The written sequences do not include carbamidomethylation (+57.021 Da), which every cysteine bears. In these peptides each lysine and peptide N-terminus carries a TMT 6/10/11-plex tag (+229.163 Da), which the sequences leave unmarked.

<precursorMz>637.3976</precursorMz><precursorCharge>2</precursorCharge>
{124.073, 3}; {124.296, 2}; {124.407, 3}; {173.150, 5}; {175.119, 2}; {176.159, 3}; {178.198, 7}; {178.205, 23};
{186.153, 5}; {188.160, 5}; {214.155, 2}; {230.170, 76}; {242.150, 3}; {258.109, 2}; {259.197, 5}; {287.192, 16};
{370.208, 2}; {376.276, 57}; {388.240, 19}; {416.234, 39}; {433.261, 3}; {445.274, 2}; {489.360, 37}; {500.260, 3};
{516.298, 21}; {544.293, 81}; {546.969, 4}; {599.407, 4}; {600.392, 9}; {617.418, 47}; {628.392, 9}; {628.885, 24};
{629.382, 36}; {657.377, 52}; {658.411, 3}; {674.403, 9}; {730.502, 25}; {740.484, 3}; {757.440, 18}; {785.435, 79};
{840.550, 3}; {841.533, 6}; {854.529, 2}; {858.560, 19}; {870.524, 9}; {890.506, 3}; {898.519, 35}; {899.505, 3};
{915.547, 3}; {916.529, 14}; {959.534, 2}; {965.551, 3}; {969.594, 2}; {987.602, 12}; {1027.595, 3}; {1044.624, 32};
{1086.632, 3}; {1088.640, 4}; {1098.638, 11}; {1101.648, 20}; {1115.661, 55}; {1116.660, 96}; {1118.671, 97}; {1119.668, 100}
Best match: GEQIQLK - secure, 99%
Mods: only the fixed ones
Molecular formula: C51[13C]8H102N12[15N]2O16
Monoisotopic mass: 1272.7807 Da
Intensity explained: 58%
Backbone bonds with an ion: 6 of 6
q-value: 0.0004
Taxon: Mus musculus
Measured neutral mass: 1272.781 Da
Peak labels:
{124.073, 3} ?; {124.296, 2} ?; {124.407, 3} ?; {173.150, 5} ?; {175.119, 2} ?; {176.159, 3} ?; {178.198, 7} ?; {178.205, 23} ?;
{186.153, 5} ?; {188.160, 5} ?; {214.155, 2} QI-CO internal; {230.170, 76} cleaved tag; {242.150, 3} QI internal; {258.109, 2} EQ internal; {259.197, 5} a1; {287.192, 16} b1;
{370.208, 2} QIQ internal; {376.276, 57} y1; {388.240, 19} a2; {416.234, 39} b2; {433.261, 3} ?; {445.274, 2} ?; {489.360, 37} y2; {500.260, 3} ?;
{516.298, 21} a3; {544.293, 81} b3; {546.969, 4} ?; {599.407, 4} y3-H2O; {600.392, 9} y3-NH3; {617.418, 47} y3; {628.392, 9} p-H2O++; {628.885, 24} p-NH3++;
{629.382, 36} a4; {657.377, 52} b4; {658.411, 3} ?; {674.403, 9} ?; {730.502, 25} y4; {740.484, 3} ?; {757.440, 18} a5; {785.435, 79} b5;
{840.550, 3} ?; {841.533, 6} y5-NH3; {854.529, 2} ?; {858.560, 19} y5; {870.524, 9} a6; {890.506, 3} ?; {898.519, 35} b6; {899.505, 3} ?;
{915.547, 3} ?; {916.529, 14} ?; {959.534, 2} ?; {965.551, 3} ?; {969.594, 2} y6-H2O; {987.602, 12} y6; {1027.595, 3} ?; {1044.624, 32} ?;
{1086.632, 3} ?; {1088.640, 4} ?; {1098.638, 11} ?; {1101.648, 20} ?; {1115.661, 55} ?; {1116.660, 96} ?; {1118.671, 97} ?; {1119.668, 100} ?

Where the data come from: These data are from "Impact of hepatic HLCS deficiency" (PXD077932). Derived from Mus musculus. Experimental condition: run type: fraction series; material: liver; genotype: Hlcs floxed; time: 24 h fasted; tmt mix: eGFP-injected control and iCre-injected Hlcs liver knockout; fraction: 3. The proteins were cleaved with trypsin. Mass spectrometer Orbitrap Fusion Lumos, fragmentation HCD.